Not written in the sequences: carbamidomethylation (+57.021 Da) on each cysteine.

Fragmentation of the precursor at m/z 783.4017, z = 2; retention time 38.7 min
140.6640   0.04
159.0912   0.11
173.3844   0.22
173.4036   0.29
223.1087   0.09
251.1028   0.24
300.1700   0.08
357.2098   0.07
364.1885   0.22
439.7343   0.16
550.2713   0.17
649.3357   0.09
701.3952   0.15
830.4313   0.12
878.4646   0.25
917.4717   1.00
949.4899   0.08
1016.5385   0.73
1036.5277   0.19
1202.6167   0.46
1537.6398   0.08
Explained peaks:
y6	701.3952
y7	830.4313
y8	917.4717
y9	1016.5385
y10	1202.6167
b2	251.1028
b3	364.1885
b4	550.2713
b5	649.3357
a2	223.1087
internal LW	300.1700
imm W	159.0912
Putative IDs: {"SYLWVSEGDQLLR": "near certain"}
Mods: none; Chemical formula: C71H108N18O22; Precursor error: +0.2 ppm; Matched intensity: 72%; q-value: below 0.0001

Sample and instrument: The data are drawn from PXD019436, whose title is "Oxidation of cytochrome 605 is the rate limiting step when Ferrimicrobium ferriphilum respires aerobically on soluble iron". Derived from Ferrimicrobium acidiphilum DSM 19497. The sample: run type: fraction series; strain: DSM 19497; material: cells; fraction: basic reverse phase fraction 11. The protease used was trypsin. MS2 spectra: HCD, acquired on Orbitrap Fusion.